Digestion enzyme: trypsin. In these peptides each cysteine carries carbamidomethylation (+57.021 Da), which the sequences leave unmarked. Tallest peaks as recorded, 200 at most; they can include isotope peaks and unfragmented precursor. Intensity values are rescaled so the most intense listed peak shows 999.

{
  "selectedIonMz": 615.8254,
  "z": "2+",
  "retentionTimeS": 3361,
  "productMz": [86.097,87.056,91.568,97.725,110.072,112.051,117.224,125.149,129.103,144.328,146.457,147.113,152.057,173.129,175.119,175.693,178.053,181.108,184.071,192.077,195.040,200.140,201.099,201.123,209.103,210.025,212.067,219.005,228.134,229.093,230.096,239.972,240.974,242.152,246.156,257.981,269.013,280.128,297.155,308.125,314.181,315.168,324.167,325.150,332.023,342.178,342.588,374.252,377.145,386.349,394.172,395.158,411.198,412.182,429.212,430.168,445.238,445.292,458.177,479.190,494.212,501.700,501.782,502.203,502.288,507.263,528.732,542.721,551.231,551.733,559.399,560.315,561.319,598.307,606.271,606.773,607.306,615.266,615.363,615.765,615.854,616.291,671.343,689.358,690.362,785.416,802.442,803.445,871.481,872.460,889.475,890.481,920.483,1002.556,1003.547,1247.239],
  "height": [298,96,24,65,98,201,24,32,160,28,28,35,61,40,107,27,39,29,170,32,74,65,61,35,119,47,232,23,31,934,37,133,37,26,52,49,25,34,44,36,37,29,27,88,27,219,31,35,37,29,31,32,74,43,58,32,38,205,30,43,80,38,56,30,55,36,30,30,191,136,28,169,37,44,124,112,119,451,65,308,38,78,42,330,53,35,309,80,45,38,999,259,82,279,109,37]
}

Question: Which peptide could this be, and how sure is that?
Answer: NNLSLEDAKAR, secure, 99%

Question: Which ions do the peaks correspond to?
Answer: 175.119: y1, 246.156: y2, 374.252: y3, 445.292: y4, 560.315: y5, 689.358: y6, 802.442: y7, 889.475: y8, 445.238: y8^2+, 1002.556: y9, 501.782: y9^2+, 229.093: b2, 342.178: b3, 429.212: b4, 671.343: b6, 785.416: y7-NH3, 212.067: b2-NH3, 324.167: b3-H2O, 325.150: b3-NH3, 411.198: b4-H2O, 412.182: b4-NH3, 87.056: a1, 201.099: a2, 314.181: a3, 607.306: precursor-NH3^2+, 173.129: internal LS-CO, 200.140: internal AK, 201.123: internal LS, 228.134: internal NL, 297.155: internal NLS-H2O, 315.168: internal NLS, 86.097: immonium L/I, 230.096: b2 isotope, 502.288: y9^2+ isotope, 561.319: y5 isotope, 690.362: y6 isotope, 803.445: y7 isotope, 890.481: y8 isotope

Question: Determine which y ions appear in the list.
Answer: y1, y2, y3, y4, y5, y6, y7, y8 and y9.

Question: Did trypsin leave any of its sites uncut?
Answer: Cleavage did not occur after K9; the total is 1.

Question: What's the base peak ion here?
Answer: m/z 889.475 represents y8, namely the last 8 residues (SLEDAKAR), charge 1+.